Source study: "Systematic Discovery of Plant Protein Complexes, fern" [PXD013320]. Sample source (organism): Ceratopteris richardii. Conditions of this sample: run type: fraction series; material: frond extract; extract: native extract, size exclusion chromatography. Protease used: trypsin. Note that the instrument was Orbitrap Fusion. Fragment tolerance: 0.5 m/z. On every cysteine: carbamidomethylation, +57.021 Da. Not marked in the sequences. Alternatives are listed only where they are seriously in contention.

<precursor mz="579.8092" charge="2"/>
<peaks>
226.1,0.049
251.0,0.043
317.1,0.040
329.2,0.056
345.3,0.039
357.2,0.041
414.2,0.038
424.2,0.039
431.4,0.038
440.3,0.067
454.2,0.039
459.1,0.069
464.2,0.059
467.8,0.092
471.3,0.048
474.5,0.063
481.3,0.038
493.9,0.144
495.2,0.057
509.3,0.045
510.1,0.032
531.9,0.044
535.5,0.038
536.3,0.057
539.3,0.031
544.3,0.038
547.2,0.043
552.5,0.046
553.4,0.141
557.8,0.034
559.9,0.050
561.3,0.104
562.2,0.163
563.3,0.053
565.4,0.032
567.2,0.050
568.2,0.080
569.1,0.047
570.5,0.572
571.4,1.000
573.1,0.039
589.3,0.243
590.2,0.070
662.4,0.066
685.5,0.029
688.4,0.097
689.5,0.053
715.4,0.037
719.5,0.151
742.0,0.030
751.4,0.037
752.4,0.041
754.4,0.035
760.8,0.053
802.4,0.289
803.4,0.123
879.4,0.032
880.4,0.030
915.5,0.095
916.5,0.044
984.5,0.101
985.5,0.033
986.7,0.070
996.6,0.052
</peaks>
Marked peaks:
- y3+, 345.3
- y5+, 589.3
- y6+, 688.4
- y7+, 802.4
- y8+, 915.5
- y9++, 493.9
- b4+, 357.2
- b5+, 471.3
- b7+, 685.5
- b10+, 984.5
- b3-H2O+, 226.1
- b5-NH3+, 454.2
- b6-NH3+, 553.4
- a4+, 329.2
- y5+ isotope, 590.2
- y6+ isotope, 689.5
- y7+ isotope, 803.4
- y8+ isotope, 916.5
- b10+ isotope, 985.5
Proposed sequence: ATALNVDEAVR (0.99)
Chemical formula: C48H83N15O18 | Mass error: -0.2 ppm | Explained intensity: 31% | Species: Ceratopteris richardii | Observed mass: 1157.604 Da | Residues the ladder does not order: A1-T2, A9-V10